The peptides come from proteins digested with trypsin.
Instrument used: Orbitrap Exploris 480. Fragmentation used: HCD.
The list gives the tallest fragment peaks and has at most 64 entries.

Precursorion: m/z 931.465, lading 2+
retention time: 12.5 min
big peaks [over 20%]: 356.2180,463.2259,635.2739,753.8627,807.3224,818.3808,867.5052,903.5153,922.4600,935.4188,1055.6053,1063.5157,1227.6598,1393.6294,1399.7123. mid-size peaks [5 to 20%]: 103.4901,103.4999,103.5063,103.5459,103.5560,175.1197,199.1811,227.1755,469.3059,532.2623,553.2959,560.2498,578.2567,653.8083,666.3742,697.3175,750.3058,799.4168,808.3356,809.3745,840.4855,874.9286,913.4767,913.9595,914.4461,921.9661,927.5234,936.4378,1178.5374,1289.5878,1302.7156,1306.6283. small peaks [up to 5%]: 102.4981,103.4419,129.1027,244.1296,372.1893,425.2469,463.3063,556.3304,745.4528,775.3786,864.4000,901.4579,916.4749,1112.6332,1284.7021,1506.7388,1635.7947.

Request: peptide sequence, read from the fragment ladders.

Precursor neutral mass is 1860.915 Da (m/z 931.465, charge state 2+).

The y series goes from the C-terminus, and its starting value is water plus a proton (19.018):
y1 175.1197: +156.1019 = R
y(n) 463.2259: +288.1062 = an unread stretch
y(n) 578.2567: +115.0308 = maybe D
y(n) 635.2739: +57.0172 = G
y(n) 750.3058: +115.0319 = D
y(n) 807.3224: +57.0166 = G
y(n) 935.4188: +128.0964 = K
y(n) 1063.5157: +128.0969 = K
y(n) 1178.5374: +115.0217 = D
y(n) 1393.6294: +215.0920 = a gap that could be N + T, or Q + S
From: last y ion; to: whole peptide (MH+); difference: 468.29 = an unread stretch

b fragments, read from the N-terminus, starting with one proton (1.007):
b2 227.1755: +226.1682 = maybe L/I + L/I
b3 356.2180: +129.0425 = E
b4 469.3059: +113.0879 = L/I
b5 556.3304: +87.0245 = S
b7 799.4168: +243.0864 = a gap that could be D + Q, or E + N, or G + W
b8 927.5234: +128.1066 = K
b9 1055.6053: +128.0819 = K
b10 1112.6332: +57.0279 = G
b11 1227.6598: +115.0266 = D
b13 1399.7123: +172.0525 = a gap that could be D + G

Given the precursor mass, the b ion at 556.3304 and the y ion at 1178.5374 break bonds that are 128.06 apart: Q

Putting the steps together: (226.1682 Da)ELSQDKKGDG(115.0308 Da)(288.1062 Da)R. This is not a full sequence. Any L could be I.

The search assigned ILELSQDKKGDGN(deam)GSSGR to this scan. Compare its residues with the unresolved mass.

226.1682 Da is IL, whose residues add up to 226.168.
115.0308 Da is N(deam), whose residues add up to 115.027.
288.1062 Da is GSSG, whose residues add up to 288.107.
The whole peptide comes to 1860.918 Da, against 1860.915 measured.

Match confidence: confident
Peak labels: 463.2259 (y5); 922.4600 (precursor-H2O^2); 635.2739 (y7); 807.3224 (y9); 1399.7123 (b13); 1227.6598 (b11); 1063.5157 (y11); 753.8627 (y15^2); 356.2180 (b3); 818.3808 (y16^2); 935.4188 (y10); 1055.6053 (b9); 1393.6294 (y14); 697.3175 (y14^2); 799.4168 (b7); 874.9286 (y17^2); 227.1755 (b2); 1178.5374 (y12); 199.1811 (a2); 666.3742 (b6-H2O); 809.3745 (y16-H2O^2); 560.2498 (y6-H2O); 927.5234 (b8); 578.2567 (y6); 532.2623 (y11^2); 175.1197 (y1); 750.3058 (y8); 469.3059 (b4); 653.8083 (y13^2); 1289.5878 (y13-NH3); 1112.6332 (b10); 1506.7388 (y15); 372.1893 (int(QDK)); 556.3304 (b5); 1284.7021 (b12); 244.1296 (int(DK))